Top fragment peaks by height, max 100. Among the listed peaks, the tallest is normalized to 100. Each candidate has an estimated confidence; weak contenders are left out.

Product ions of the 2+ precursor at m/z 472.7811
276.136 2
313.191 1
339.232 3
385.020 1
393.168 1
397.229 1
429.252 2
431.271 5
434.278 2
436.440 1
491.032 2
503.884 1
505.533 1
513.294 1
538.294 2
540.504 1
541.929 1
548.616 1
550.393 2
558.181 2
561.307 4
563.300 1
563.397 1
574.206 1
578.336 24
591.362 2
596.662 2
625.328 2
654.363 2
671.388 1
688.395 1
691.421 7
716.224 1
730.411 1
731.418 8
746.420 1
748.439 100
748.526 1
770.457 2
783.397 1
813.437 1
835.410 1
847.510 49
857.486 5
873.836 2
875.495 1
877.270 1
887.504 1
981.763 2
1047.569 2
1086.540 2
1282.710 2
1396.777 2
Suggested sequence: PVGIFQKR (secure)
Elemental formula: C44H73N13O10
Theoretical neutral mass: 943.5603 Da
Intensity explained: 75%
Bonds covered: 6 of 7
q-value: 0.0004
Precursor neutral mass: 943.548 Da
Annotation: 276.136 FQ internal, 431.271 y3, 561.307 y4-NH3, 578.336 y4, 625.328 b6-NH3, 691.421 y5, 731.418 y6-NH3, 748.439 y6, 770.457 b7, 847.510 y7

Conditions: organism=Homo sapiens. Experimental condition: material: pleural effusion cells; clinical group: epithelioid malignant pleural mesothelioma; extract: HLA class I peptides (W6/32 immunoprecipitation). Proteolytic digestion was not part of the sample preparation. Instrument = Bruker Daltonics timsTOF series.